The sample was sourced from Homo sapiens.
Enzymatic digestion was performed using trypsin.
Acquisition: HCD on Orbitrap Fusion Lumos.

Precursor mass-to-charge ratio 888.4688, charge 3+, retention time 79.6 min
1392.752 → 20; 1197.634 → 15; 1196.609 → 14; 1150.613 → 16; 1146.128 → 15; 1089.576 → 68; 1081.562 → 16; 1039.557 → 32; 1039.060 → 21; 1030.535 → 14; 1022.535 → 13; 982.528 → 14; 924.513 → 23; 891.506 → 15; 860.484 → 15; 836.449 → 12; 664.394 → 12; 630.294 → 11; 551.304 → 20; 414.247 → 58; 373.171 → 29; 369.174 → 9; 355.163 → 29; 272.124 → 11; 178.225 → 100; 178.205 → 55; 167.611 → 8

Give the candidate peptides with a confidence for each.
GDVTITNDGATILK[+114.0429]QMQVLHPAAR (prob. 99%)

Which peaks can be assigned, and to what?
272.12 is b3 | 355.16 is b4-18 | 373.17 is b4 | 414.25 is y4 | 551.30 is y5 | 664.39 is y6 | 860.48 is y14^2 | 891.51 is y8 | 924.51 is y16^2 | 1030.54 is y18-17^2 | 1039.06 is y18^2 | 1039.56 is y18^2 M+1 | 1089.58 is y19^2 | 1146.13 is y20^2 | 1150.61 is y10 | 1392.75 is y11